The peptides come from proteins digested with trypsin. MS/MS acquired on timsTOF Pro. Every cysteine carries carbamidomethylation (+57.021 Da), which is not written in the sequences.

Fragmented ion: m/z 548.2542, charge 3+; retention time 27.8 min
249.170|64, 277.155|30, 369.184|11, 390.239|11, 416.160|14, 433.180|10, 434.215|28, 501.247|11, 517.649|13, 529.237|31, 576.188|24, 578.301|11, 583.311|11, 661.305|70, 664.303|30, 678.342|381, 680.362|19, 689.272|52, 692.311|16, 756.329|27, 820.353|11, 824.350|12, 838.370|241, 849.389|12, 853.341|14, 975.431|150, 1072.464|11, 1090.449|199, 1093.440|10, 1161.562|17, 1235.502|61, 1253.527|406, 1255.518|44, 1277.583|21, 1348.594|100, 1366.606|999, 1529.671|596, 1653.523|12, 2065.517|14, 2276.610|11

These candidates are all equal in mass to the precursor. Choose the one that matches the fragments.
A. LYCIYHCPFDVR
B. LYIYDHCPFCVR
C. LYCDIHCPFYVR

Option: B; peptide: LYIYDHCPFCVR.

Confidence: confident, 99%
Fragment ions: b2 at 277.155, b3 at 390.239, internal-YDH at 416.160, y3 at 434.215, internal-YDHC at 576.188, y5 at 678.342, y11-18^2 at 756.329, y6 at 838.370, y7 at 975.431, y8 at 1090.449, y9-18 at 1235.502, y9 at 1253.527, y10-18 at 1348.594, y10 at 1366.606, y11 at 1529.671